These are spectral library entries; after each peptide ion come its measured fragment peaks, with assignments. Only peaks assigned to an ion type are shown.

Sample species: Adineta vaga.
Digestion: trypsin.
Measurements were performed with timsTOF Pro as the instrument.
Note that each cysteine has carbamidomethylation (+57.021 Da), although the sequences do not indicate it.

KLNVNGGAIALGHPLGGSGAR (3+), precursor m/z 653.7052
714.39, 999 y8
1959.10, 910 p
908.47, 241 y10
1092.60, 154 y12
1504.80, 143 y17
617.34, 141 y7
851.45, 127 y9
1021.55, 120 y11
1108.65, 117 b12
504.25, 107 y6
1245.71, 102 b13
1603.87, 87 y18
1831.00, 86 y20
938.54, 70 b10
859.46, 68 y19++
1205.68, 65 y13
867.51, 64 b9
695.88, 53 y16++
455.30, 53 b4
697.37, 52 y8-NH3
1276.72, 33 y14
242.18, 31 b2
447.23, 30 y5
356.23, 25 b3
737.40, 24 b8-NH3
427.30, 23 a4
683.39, 22 b7
569.34, 21 b5
744.39, 21 y17-NH3++
1051.63, 21 b11
Assignment confidence: 99%

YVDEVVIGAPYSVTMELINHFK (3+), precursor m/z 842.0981
1578.80, 999 y13
1706.86, 626 y15
1819.94, 609 y16
1919.01, 515 y17
507.21, 396 b4
606.28, 380 b5
2262.15, 350 y20
705.35, 277 b6
1132.58, 262 y9
1649.83, 186 y14
344.15, 175 int(VDE)
2018.08, 156 y18
578.28, 138 a5
378.17, 127 b3
443.21, 118 int(VDEV)
658.37, 117 y5
900.49, 116 y7
545.29, 116 y4
771.45, 113 y6
1560.79, 99 y13-H2O
479.21, 98 a4
235.14, 94 a2
677.35, 70 a6
1031.52, 67 y8
946.48, 65 b9
588.26, 60 b5-H2O
348.15, 59 int(PYS)
245.08, 58 int(DE)
687.33, 57 b6-H2O
1688.85, 53 y15-H2O
901.97, 46 y16-NH3++
1318.68, 45 y11
263.14, 42 b2
1231.65, 41 y10
270.18, 41 int(VIG)
818.43, 40 b7
Assignment confidence: 99%

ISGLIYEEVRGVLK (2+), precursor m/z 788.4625
1575.91, 999 p
1092.61, 237 y9
1205.69, 180 y10
1462.83, 131 y13
1412.79, 102 b13-NH3
343.24, 81 a4
929.54, 80 y8
371.23, 71 b4
800.50, 62 y7
688.40, 45 y12++
671.46, 41 y6
1075.58, 30 y9-NH3
260.19, 26 y2
258.15, 23 b3
1318.77, 23 y11
1316.72, 16 b12
572.39, 16 y5
240.13, 15 b3-H2O
905.46, 11 b8
Assignment confidence: 99%